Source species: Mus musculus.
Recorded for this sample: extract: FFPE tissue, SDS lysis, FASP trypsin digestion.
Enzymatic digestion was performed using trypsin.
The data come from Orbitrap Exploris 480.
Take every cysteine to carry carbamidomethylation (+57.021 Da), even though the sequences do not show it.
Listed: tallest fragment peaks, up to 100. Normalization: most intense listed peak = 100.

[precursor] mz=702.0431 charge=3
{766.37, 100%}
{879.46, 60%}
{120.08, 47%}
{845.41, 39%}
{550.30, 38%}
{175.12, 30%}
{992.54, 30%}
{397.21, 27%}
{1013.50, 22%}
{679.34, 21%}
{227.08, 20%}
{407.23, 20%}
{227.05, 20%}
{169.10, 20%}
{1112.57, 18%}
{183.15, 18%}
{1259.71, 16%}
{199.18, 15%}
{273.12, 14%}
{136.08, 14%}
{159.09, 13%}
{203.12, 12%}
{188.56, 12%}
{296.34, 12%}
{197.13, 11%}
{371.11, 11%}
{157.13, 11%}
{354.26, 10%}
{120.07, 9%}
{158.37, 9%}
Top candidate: FGMLPLGEPAVLISEFLDR
Estimated probability: 0.90
Theoretical neutral mass: 2103.1074 Da; Precursor mass error: +0.0 ppm; Explained intensity: 69%; Bond coverage: 8 of 18; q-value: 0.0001; Source protein: Zinc finger C3HC-type protein 1 (Zc3hc1, Q80YV2); Residues: 167-185; Species: Mus musculus
Interpreted peaks:
120.08,Imm-F
169.10,internal PA
175.12,y1
273.12,y2-NH3
397.21,internal PLGE
550.30,y4
679.34,y5
766.37,y6
845.41,b8
879.46,y7
992.54,y8
1013.50,b10
1112.57,b11
1259.71,y11